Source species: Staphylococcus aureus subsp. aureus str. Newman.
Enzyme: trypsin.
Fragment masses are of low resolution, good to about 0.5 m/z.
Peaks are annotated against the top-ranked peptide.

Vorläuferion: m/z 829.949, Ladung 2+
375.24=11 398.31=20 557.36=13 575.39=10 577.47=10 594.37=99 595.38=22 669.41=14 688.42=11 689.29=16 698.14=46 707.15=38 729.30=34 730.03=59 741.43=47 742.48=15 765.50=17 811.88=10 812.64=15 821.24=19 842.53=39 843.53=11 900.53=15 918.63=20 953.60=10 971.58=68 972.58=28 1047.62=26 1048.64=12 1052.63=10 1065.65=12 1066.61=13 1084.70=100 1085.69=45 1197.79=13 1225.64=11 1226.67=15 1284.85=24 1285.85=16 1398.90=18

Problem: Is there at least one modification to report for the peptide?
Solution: Negative.

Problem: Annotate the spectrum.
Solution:
m/z 398.31: y3 +HNK
m/z 594.37: y5 +PV
m/z 741.43: y6 +F
m/z 842.53: y7 +T
m/z 971.58: y8 +E
m/z 1084.70: y9 +L
m/z 1197.79: y10 +L
m/z 1284.85: y11 +S
m/z 707.15: y12²⁺ +Q
m/z 375.24: b3 +FVQ
m/z 575.39: b5 +SL
m/z 688.42: b6 +L
m/z 918.63: b8 +ET
m/z 1065.65: b9 +F
m/z 1398.90: b12 +PVH
m/z 577.47: y5-NH3
m/z 953.60: y8-H2O
m/z 1066.61: y9-H2O
m/z 698.14: y12-H2O²⁺
m/z 557.36: b5-H2O
m/z 900.53: b8-H2O
m/z 1047.62: b9-H2O
m/z 821.24: p-H2O²⁺
m/z 595.38: y5+i
m/z 742.48: y6+i
m/z 843.53: y7+i
m/z 972.58: y8+i
m/z 1085.69: y9+i
m/z 1285.85: y11+i

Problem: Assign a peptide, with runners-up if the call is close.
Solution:
  FVQSLLETFPVHNK, 99%

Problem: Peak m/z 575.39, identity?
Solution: m/z 575.39, ion b5, the first 5 residues (FVQSL), charge 1+.